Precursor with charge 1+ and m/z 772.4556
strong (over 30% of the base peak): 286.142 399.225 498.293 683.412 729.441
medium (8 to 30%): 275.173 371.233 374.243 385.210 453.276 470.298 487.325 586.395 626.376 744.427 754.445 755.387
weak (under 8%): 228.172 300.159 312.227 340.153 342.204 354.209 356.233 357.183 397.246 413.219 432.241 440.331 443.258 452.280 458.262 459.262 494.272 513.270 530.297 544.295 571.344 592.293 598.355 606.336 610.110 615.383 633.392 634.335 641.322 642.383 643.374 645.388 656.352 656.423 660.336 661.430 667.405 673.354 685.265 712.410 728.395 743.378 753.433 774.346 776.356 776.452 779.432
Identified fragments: VK internal (228.172), y3+ (275.173), b3+ (286.142), VIV internal (312.227), EVI internal (342.204), y4-H2O+ (356.233), a4+ (371.233), y4+ (374.243), b4+ (399.225), VIVK internal (440.331), y5-NH3+ (470.298), y5+ (487.325), b5+ (498.293), y6+ (586.395), b7+ (683.412), prec-H2O+ (754.445)
Peptide call: GEVIVKGA, probability 90%
Neutral mass: 771.448 Da | Residues whose order the peaks leave open: G1-E2, K6-G7

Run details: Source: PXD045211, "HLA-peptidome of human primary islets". The sample material stems from Homo sapiens. Experimental condition: material: pancreatic islets; clinical group: non-diabetic donor; treatment: none (untreated); extract: HLA class I-bound peptides (W6/32 immunoprecipitation). No protease step here; the peptides were measured undigested. Acquisition was done on timsTOF SCP.